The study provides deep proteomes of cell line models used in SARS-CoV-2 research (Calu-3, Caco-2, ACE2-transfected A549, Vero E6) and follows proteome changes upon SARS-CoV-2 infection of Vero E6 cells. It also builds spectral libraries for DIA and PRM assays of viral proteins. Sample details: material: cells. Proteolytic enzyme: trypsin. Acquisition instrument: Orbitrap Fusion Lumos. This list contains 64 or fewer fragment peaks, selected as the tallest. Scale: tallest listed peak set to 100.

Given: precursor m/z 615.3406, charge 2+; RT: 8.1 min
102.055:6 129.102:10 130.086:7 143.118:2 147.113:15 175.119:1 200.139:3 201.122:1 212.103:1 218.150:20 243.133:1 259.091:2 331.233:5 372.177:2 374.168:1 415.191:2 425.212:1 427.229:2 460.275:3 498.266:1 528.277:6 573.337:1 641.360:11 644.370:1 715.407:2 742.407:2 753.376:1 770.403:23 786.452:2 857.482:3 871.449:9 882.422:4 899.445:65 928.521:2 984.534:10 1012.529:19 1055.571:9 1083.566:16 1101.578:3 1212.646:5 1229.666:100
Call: REEILEEIAK
Estimated confidence: very strong
Chemical formula: C53H92N14O19
Calculated monoisotopic mass: 1228.6663 Da
Precursor error: +0.3 ppm
What each peak is: 1229.666 (prec), 899.445 (b7), 770.403 (b6), 218.150 (y2), 1012.529 (b8), 1083.566 (b9), 147.113 (y1), 641.360 (b5), 129.102 (y1-H2O), 984.534 (a8), 1055.571 (a9), 871.449 (a7), 130.086 (y1-NH3), 528.277 (b4), 102.055 (immonium E), 331.233 (y3), 882.422 (b7-NH3), 200.139 (y2-H2O), 460.275 (y4), 742.407 (a6), 259.091 (int. EE), 415.191 (b3), 372.177 (int. EEI), 243.133 (int. EI), 753.376 (b6-NH3), 201.122 (y2-NH3)